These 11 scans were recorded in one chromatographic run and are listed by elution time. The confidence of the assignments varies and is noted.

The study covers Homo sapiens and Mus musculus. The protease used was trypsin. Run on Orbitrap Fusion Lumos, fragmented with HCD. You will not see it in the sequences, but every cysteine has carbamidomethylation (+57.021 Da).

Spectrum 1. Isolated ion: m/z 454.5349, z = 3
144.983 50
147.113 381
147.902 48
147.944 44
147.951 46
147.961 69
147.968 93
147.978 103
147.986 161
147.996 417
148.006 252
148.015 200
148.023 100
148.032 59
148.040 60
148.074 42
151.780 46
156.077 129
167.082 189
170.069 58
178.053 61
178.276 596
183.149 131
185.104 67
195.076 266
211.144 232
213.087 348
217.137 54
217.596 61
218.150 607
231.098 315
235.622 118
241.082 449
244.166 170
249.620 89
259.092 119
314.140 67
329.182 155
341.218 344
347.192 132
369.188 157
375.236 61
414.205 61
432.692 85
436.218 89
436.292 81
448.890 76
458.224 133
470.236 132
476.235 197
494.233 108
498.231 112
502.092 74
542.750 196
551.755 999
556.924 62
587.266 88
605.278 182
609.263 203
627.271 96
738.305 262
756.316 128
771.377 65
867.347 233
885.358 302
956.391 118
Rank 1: EEPRDEEEEAK as its M+1 isotope (0.99)
Modified residues: none; Monoisotopic mass: 1359.5790 Da; Precursor neutral mass: 1360.583 Da (M+1 peak); Order not shown by the fragments: P3-D5
Fragment annotation:
147.113 y1
218.150 y2
347.192 y3
476.235 y4
605.278 y5
551.755 y9 2+
259.092 b2
627.271 b5
314.140 b5 2+
756.316 b6
885.358 b7
329.182 y3-H2O
458.224 y4-H2O
587.266 y5-H2O
542.750 y9-H2O 2+
241.082 b2-H2O
494.233 b4-H2O
609.263 b5-H2O
738.305 b6-H2O
867.347 b7-H2O
231.098 a2
369.188 int(PRD)
498.231 int(EPRD)

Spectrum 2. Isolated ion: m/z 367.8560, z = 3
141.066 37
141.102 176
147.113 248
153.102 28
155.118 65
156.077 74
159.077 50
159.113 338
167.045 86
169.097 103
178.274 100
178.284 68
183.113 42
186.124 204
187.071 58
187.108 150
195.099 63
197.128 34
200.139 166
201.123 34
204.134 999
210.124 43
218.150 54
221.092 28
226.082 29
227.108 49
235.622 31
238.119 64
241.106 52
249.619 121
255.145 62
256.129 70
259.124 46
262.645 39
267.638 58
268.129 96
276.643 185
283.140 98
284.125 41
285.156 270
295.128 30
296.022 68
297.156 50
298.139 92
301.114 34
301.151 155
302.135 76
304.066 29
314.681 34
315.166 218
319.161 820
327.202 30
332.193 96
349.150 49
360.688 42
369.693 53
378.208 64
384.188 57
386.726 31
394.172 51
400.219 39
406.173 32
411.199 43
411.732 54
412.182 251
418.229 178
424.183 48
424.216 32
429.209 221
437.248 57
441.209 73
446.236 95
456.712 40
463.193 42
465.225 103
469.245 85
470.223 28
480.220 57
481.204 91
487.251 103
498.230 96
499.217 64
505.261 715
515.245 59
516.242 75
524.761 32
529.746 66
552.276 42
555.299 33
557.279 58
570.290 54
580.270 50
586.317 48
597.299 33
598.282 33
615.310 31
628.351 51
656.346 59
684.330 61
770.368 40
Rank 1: KGENS[Dehydrated]VSVDGK (0.55) or KGENSVS[Dehydrated]VDGK (0.30)
These differ only in where the modification sits.
Organism: Homo sapiens; Precursor neutral mass: 1100.546 Da
Fragment annotation, taking the likeliest candidate:
147.113 y1
204.134 y2
319.161 y3
418.229 y4
505.261 y5
186.124 b2
315.166 b3
429.209 b4
498.230 b5
249.619 b5 2+
597.299 b6
684.330 b7
187.108 y2-NH3
301.151 y3-H2O
302.135 y3-NH3
400.219 y4-H2O
487.251 y5-H2O
586.317 y6-H2O
770.368 y8-NH3
169.097 b2-NH3
297.156 b3-H2O
298.139 b3-NH3
411.199 b4-H2O
412.182 b4-NH3
480.220 b5-H2O
481.204 b5-NH3
241.106 b5-NH3 2+
580.270 b6-NH3
159.077 int(GE-CO)
187.071 int(GE)
238.119 int(S[Dehydrated]VS-H2O)
256.129 int(S[Dehydrated]VS)
283.140 int(NS[Dehydrated]V)
301.114 int(GEN)

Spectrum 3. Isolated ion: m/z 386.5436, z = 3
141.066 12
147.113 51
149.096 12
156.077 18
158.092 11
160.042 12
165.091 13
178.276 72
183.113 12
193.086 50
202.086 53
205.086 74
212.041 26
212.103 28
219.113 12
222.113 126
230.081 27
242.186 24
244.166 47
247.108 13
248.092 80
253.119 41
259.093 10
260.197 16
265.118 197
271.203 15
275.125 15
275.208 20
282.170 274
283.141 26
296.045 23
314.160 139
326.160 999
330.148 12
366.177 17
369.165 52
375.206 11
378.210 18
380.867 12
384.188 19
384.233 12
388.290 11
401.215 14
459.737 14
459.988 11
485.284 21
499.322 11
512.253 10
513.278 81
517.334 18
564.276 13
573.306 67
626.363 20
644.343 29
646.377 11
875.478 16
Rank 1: PNATQEELKK (0.90)
Modified residues: none; Monoisotopic mass: 1156.6088 Da; Mass error: +0.1 ppm; Precursor neutral mass: 1156.609 Da; Order not shown by the fragments: P1-N2
Fragment annotation:
147.113 y1
275.208 y2
388.290 y3
517.334 y4
646.377 y5
875.478 y7
212.103 b2
283.141 b3
384.188 b4
499.322 y4-H2O
366.177 b4-H2O
380.867 p-NH3 3+

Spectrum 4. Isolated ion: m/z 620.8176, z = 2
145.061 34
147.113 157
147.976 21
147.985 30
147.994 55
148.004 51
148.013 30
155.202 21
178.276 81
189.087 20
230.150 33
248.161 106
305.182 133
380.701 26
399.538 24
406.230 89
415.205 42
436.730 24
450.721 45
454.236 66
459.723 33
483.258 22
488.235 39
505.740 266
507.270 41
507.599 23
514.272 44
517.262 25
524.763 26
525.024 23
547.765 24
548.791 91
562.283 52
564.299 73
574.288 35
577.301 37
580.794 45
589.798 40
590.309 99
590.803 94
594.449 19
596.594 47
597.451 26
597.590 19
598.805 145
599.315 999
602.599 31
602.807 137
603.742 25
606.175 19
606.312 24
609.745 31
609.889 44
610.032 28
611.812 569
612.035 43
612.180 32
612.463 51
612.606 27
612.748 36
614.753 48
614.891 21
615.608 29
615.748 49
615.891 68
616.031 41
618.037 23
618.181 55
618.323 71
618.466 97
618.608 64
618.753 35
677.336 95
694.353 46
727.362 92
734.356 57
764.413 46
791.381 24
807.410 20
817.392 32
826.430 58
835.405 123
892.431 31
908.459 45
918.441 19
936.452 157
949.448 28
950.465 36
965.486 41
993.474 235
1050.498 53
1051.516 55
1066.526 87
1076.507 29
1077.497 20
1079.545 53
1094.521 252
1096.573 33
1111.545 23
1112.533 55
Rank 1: [Carbamyl]-TGGRVYGTTGTK (0.85)
Modified residues: carbamylation on the N-terminus; Monoisotopic mass: 1239.6208 Da; Mass error: -0.1 ppm; Organism: Homo sapiens; Precursor neutral mass: 1239.621 Da; Order not shown by the fragments: G2-R4
Fragment annotation:
147.113 y1
248.161 y2
305.182 y3
406.230 y4
564.299 y6
727.362 y7
826.430 y8
1096.573 y11
548.791 y11 2+
145.061 b1
415.205 b4
514.272 b5
677.336 b6
734.356 b7
835.405 b8
936.452 b9
993.474 b10
1094.521 b11
547.765 b11 2+
230.150 y2-H2O
483.258 y9-NH3 2+
1079.545 y11-NH3
817.392 b8-H2O
918.441 b9-H2O
459.723 b9-H2O 2+
488.235 b10-H2O 2+
1076.507 b11-H2O
1077.497 b11-NH3
807.410 a8
908.459 a9
965.486 a10
1066.526 a11
611.812 p-H2O 2+

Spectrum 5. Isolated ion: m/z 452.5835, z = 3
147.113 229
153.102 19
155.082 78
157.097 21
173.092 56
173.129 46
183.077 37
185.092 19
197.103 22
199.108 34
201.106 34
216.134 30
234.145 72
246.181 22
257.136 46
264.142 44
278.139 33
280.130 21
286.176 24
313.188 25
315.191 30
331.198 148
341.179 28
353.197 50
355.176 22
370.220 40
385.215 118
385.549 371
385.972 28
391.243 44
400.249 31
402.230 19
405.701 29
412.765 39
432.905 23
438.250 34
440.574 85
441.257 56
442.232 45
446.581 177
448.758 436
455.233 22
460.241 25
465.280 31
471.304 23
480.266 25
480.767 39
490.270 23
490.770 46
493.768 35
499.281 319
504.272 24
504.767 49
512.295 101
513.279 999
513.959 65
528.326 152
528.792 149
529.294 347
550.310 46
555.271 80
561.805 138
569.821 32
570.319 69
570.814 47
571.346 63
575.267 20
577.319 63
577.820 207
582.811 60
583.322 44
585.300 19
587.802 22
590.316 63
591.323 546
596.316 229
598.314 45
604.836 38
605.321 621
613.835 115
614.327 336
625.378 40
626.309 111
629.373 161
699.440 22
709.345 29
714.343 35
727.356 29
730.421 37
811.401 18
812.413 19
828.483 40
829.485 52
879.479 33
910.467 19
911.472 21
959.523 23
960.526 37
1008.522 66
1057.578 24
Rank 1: [Carbamyl]-GRLAALRDEPSK (0.40)
Precursor neutral mass: 1354.729 Da
Fragment annotation:
147.113 y1
234.145 y2
331.198 y3
460.241 y4
575.267 y5
493.768 y9 2+
550.310 y10 2+
257.136 b2
370.220 b3
441.257 b4
512.295 b5
625.378 b6
391.243 b7 2+
448.758 b8 2+
513.279 b9 2+
561.805 b10 2+
605.321 b11 2+
216.134 y2-H2O
313.188 y3-H2O
157.097 y3-H2O 2+
442.232 y4-H2O
714.343 y6-NH3
353.197 b3-NH3
879.479 b8-NH3
1008.522 b9-NH3
504.272 b9-H2O 2+
504.767 b9-NH3 2+
596.316 b11-H2O 2+
446.581 p-H2O 3+
185.092 int(PS)

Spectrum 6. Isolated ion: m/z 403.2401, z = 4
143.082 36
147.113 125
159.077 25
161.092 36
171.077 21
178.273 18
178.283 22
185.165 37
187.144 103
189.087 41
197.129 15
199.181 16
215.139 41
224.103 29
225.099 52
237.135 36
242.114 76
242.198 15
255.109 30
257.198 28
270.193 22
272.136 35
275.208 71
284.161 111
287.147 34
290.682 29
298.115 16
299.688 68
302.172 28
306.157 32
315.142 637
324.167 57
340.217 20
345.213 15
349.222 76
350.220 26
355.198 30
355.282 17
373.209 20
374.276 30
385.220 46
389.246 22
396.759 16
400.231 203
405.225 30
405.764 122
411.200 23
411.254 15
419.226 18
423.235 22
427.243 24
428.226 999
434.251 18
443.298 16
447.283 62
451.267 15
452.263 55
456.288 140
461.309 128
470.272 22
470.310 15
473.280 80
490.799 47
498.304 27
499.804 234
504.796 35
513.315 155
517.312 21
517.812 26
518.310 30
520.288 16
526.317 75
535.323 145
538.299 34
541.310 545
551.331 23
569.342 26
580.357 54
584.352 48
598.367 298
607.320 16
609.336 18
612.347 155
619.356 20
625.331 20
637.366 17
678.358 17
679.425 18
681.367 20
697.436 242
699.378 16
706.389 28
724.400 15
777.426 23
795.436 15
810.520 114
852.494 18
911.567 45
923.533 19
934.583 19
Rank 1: [Carbamyl]-DRLLASTLVHSVKK (0.90)
Modified residues: carbamylation on the N-terminus; Monoisotopic mass: 1608.9311 Da; Mass error: +0.1 ppm; Precursor neutral mass: 1608.931 Da; Order not shown by the fragments: D1-R2
Fragment annotation:
147.113 y1
275.208 y2
374.276 y3
461.309 y4
598.367 y5
299.688 y5 2+
697.436 y6
349.222 y6 2+
810.520 y7
405.764 y7 2+
911.567 y8
456.288 y8 2+
499.804 y9 2+
535.323 y10 2+
315.142 b2
428.226 b3
541.310 b4
612.347 b5
699.378 b6
257.198 y2-H2O
443.298 y4-H2O
580.357 y5-H2O
290.682 y5-H2O 2+
679.425 y6-H2O
340.217 y6-H2O 2+
396.759 y7-H2O 2+
447.283 y8-H2O 2+
490.799 y9-H2O 2+
526.317 y10-H2O 2+
298.115 b2-NH3
411.200 b3-NH3
681.367 b6-H2O
287.147 a2
400.231 a3
513.315 a4
584.352 a5
159.077 int(AS)
161.092 int(ST-CO)
171.077 int(ST-H2O)
187.144 int(TL-CO)
189.087 int(ST)
197.129 int(TL-H2O)
215.139 int(TL)
225.099 int(HS)
237.135 int(VH)
242.198 int(RL-CO)
270.193 int(RL)
284.161 int(STL-H2O)
302.172 int(STL)
306.157 int(VHS-H2O)
324.167 int(VHS)
350.220 int(LVH)
373.209 int(LAST)
423.235 int(VHSV)
451.267 int(TLVH)
452.263 int(HSVK)

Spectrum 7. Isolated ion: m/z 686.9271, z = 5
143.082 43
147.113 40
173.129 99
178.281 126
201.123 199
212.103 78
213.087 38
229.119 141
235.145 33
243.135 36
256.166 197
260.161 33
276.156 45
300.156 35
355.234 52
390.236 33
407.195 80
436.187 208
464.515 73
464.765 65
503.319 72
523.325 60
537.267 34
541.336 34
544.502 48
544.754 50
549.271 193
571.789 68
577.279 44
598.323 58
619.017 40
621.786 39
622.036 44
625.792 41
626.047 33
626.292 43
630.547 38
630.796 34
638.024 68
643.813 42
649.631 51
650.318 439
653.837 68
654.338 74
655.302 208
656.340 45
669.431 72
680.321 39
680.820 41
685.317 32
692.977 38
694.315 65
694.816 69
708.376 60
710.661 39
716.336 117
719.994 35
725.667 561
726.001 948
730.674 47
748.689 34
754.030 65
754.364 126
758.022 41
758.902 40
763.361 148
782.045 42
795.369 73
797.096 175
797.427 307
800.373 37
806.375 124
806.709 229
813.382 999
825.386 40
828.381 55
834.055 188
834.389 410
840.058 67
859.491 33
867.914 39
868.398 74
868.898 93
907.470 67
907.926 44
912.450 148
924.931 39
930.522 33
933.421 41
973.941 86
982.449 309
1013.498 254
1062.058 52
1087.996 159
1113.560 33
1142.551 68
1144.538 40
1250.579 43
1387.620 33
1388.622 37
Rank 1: VEAFEHRMYSHPLHNDPNLETVYTLCEK as its M+1 isotope (0.99)
Modified residues: only the fixed ones; Monoisotopic mass: 3428.5918 Da; Organism: Homo sapiens; Precursor neutral mass: 3429.599 Da (M+1 peak); Order not shown by the fragments: V1-E2, F4-S10, P12-H14, P17-N18
Fragment annotation:
147.113 y1
276.156 y2
436.187 y3
549.271 y4
650.318 y5
813.382 y6
407.195 y6 2+
912.450 y7
1013.498 y8
1142.551 y9
229.119 b2
300.156 b3
625.792 b10 2+
1387.620 b11
694.315 b11 2+
867.914 b14 2+
924.931 b15 2+
982.449 b16 2+
655.302 b16 3+
1087.996 b18 2+
725.667 b18 3+
1144.538 b19 2+
763.361 b19 3+
806.375 b20 3+
840.058 b21 3+
795.369 y6-H2O
907.926 y15-H2O 2+
973.941 b16-NH3 2+
201.123 a2
212.103 int(PN)
213.087 int(DP)
243.135 int(LE)
626.292 b10 2+ M+1
694.816 b11 2+ M+1
726.001 b18 3+ M+1
806.709 b20 3+ M+1
1388.622 b11 M+1

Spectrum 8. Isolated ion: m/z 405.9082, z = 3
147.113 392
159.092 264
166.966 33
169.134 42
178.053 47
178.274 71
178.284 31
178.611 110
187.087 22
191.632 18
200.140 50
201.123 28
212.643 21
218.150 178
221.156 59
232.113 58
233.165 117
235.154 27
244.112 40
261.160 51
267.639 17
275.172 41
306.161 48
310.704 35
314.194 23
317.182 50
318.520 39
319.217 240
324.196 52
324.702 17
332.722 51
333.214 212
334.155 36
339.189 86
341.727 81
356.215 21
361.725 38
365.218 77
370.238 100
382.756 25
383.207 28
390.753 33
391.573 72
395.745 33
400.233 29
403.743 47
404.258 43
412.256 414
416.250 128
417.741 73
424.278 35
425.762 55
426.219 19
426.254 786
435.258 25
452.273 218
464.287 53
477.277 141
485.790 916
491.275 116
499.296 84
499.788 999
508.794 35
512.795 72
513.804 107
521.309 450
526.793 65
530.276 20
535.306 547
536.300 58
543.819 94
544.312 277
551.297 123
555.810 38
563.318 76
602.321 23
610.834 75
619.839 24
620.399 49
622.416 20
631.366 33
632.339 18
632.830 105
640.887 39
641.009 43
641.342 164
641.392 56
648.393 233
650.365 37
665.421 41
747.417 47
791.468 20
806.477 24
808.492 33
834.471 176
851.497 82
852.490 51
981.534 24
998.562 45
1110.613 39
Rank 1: [Carbamyl]-RRLPVWFAK (0.85)
Modified residues: carbamylation on the N-terminus; Monoisotopic mass: 1214.7036 Da; Mass error: -0.7 ppm; Organism: Homo sapiens; Precursor neutral mass: 1214.703 Da; Order not shown by the fragments: R1-R2
Fragment annotation:
147.113 y1
218.150 y2
365.218 y3
551.297 y4
650.365 y5
747.417 y6
356.215 b2
178.611 b2 2+
235.154 b3 2+
665.421 b5
333.214 b5 2+
851.497 b6
426.254 b6 2+
998.562 b7
499.788 b7 2+
535.306 b8 2+
200.140 y2-H2O
201.123 y2-NH3
267.639 y4-NH3 2+
339.189 b2-NH3
452.273 b3-NH3
648.393 b5-NH3
324.702 b5-NH3 2+
834.471 b6-NH3
417.741 b6-NH3 2+
981.534 b7-NH3
491.275 b7-NH3 2+
526.793 b8-NH3 2+
400.233 p-NH3 3+
306.161 int(WF-CO)
334.155 int(WF)
383.207 int(PVW)
530.276 int(PVWF)
159.092 imm(W)

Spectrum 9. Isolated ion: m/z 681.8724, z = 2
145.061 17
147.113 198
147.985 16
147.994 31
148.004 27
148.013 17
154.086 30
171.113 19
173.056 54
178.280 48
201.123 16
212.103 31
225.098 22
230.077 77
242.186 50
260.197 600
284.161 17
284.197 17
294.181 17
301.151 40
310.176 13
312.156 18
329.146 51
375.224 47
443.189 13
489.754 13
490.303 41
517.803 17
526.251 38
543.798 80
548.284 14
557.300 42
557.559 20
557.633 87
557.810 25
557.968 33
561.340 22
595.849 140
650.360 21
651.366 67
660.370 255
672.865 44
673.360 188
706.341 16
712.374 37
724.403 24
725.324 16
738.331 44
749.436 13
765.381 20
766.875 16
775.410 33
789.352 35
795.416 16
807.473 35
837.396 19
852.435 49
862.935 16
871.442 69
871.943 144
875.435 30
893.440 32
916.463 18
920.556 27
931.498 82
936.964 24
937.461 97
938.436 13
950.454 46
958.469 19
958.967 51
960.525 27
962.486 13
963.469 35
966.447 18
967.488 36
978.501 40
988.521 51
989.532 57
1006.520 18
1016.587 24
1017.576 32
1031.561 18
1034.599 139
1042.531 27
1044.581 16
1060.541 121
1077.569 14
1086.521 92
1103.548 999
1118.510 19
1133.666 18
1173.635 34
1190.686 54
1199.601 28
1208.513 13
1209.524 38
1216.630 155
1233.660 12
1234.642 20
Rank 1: [Carbamyl]-EGVNIRYLDLK (0.90)
Modified residues: carbamylation on the N-terminus; Monoisotopic mass: 1361.7303 Da; Mass error: -0.0 ppm; Organism: Homo sapiens; Precursor neutral mass: 1361.730 Da; Order not shown by the fragments: none
Fragment annotation:
147.113 y1
260.197 y2
375.224 y3
651.366 y5
807.473 y6
920.556 y7
1034.599 y8
517.803 y8 2+
1133.666 y9
1190.686 y10
595.849 y10 2+
173.056 b1
230.077 b2
329.146 b3
443.189 b4
712.374 b6
875.435 b7
988.521 b8
1103.548 b9
1216.630 b10
242.186 y2-H2O
1016.587 y8-H2O
1017.576 y8-NH3
1086.521 b9-NH3
1199.601 b10-NH3
145.061 a1
301.151 a3
960.525 a8
672.865 p-H2O 2+
673.360 p-NH3 2+
548.284 int(RYLD)
989.532 b8 M+1

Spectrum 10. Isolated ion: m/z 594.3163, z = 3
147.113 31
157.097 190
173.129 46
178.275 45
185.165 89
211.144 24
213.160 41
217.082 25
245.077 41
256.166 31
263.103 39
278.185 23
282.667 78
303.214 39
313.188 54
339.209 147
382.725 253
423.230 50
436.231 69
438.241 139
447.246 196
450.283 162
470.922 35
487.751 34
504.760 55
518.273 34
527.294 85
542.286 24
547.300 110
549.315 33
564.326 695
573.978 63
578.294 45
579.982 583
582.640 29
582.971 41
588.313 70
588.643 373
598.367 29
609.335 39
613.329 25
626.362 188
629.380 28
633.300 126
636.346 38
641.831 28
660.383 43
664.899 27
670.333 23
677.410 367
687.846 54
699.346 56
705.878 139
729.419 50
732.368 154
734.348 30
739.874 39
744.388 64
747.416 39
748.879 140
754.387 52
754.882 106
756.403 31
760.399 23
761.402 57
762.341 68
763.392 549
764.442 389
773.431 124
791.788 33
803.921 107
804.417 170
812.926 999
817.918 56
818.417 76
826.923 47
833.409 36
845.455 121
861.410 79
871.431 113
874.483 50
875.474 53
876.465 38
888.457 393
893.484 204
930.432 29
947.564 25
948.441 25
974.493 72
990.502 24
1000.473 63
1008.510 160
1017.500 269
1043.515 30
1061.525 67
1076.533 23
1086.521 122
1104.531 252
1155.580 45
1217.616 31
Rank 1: [Carbamyl]-LVDRVFDESLNFRK (0.85)
Modified residues: carbamylation on the N-terminus; Monoisotopic mass: 1779.9268 Da; Mass error: +0.2 ppm; Precursor neutral mass: 1779.927 Da; Order not shown by the fragments: none
Fragment annotation:
147.113 y1
303.214 y2
450.283 y3
564.326 y4
282.667 y4 2+
677.410 y5
339.209 y5 2+
764.442 y6
382.725 y6 2+
893.484 y7
447.246 y7 2+
1008.510 y8
504.760 y8 2+
1155.580 y9
578.294 y9 2+
705.878 y11 2+
470.922 y11 3+
763.392 y12 2+
812.926 y13 2+
542.286 y13 3+
157.097 b1
256.166 b2
527.294 b4
626.362 b5
773.431 b6
888.457 b7
1017.500 b8
1104.531 b9
1217.616 b10
739.874 b12 2+
817.918 b13 2+
547.300 y4-NH3
660.383 y5-NH3
747.416 y6-NH3
875.474 y7-H2O
876.465 y7-NH3
438.241 y7-H2O 2+
990.502 y8-H2O
754.387 y12-H2O 2+
754.882 y12-NH3 2+
803.921 y13-H2O 2+
804.417 y13-NH3 2+
609.335 b5-NH3
756.403 b6-NH3
871.431 b7-NH3
1000.473 b8-NH3
1086.521 b9-H2O
598.367 a5
1076.533 a9
588.313 p-H2O 3+
588.643 p-NH3 3+
217.082 int(ES)
245.077 int(DE)
263.103 int(FD)
518.273 int(DRVF)
818.417 b13 2+ M+1

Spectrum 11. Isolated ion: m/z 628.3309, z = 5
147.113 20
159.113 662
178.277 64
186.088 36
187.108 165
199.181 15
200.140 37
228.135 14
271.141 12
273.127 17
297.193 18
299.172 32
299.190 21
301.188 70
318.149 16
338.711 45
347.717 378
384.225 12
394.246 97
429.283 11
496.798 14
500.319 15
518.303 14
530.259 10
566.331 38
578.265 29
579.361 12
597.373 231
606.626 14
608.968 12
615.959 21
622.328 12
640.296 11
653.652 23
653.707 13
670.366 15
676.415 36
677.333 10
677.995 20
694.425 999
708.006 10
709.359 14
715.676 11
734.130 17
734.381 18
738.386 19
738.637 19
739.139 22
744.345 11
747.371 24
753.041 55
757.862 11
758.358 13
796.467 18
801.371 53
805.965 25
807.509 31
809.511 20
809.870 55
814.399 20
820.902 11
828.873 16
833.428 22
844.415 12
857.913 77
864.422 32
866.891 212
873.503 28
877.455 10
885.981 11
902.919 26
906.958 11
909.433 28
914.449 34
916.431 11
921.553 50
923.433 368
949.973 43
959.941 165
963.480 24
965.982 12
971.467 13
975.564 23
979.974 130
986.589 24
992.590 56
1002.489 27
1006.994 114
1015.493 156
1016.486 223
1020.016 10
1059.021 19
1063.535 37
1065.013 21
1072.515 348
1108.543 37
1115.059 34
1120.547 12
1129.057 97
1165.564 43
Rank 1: SVMSGDQLREDRMALDNLLANLPPAKPGK as its M+1 isotope (0.99)
Modified residues: none; Monoisotopic mass: 3135.6169 Da; Organism: Homo sapiens; Precursor neutral mass: 3136.618 Da (M+1 peak); Order not shown by the fragments: S1-V2, S4-D16, P27-G28
Fragment annotation:
147.113 y1
301.188 y3
429.283 y4
500.319 y5
597.373 y6
299.190 y6 2+
694.425 y7
347.717 y7 2+
807.509 y8
921.553 y9
992.590 y10
496.798 y10 2+
187.108 b2
318.149 b3
902.919 b16 2+
959.941 b17 2+
640.296 b17 3+
1016.486 b18 2+
677.995 b18 3+
1108.543 b20 2+
1165.564 b21 2+
975.564 y10-NH3
744.345 b13-H2O 2+
159.113 a2
186.088 int(AN)
200.140 int(AK)
228.135 int(NL)
297.193 int(PAK)
299.172 int(LAN)
394.246 int(PPAK)